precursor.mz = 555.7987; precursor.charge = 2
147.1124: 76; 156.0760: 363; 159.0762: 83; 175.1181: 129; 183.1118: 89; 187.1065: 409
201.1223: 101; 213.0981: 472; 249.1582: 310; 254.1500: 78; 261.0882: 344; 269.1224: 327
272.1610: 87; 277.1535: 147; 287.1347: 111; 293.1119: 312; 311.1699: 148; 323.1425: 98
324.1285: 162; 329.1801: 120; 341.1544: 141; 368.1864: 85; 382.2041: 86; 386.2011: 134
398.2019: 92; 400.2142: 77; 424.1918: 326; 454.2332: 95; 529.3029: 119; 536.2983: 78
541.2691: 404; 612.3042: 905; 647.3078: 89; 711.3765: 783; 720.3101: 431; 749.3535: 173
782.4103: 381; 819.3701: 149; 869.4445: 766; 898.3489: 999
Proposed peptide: GAISAVASIQGH (secure)
PTMs: none; Formula: C47H79N15O16; Intensity explained: 54%; Cleavages seen: 9 of 11; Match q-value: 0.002; Measured neutral mass: 1109.583 Da
What each peak is: {"y1+": 156.0760, "y2+": 213.0981, "y3+": 341.1544, "y4+": 454.2332, "y5+": 541.2691, "y6+": 612.3042, "y7+": 711.3765, "y8+": 782.4103, "y9+": 869.4445, "b4+": 329.1801, "b5+": 400.2142, "y3-H2O+": 323.1425, "y3-NH3+": 324.1285, "b4-H2O+": 311.1699, "b5-H2O+": 382.2041, "int(SA)": 159.0762, "int(IS-H2O)": 183.1118, "int(IS)": 201.1223, "int(AIS-H2O)": 254.1500, "int(AIS)": 272.1610, "int(SIQG)": 386.2011}

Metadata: Sample: Arabidopsis thaliana. The digestion used trypsin.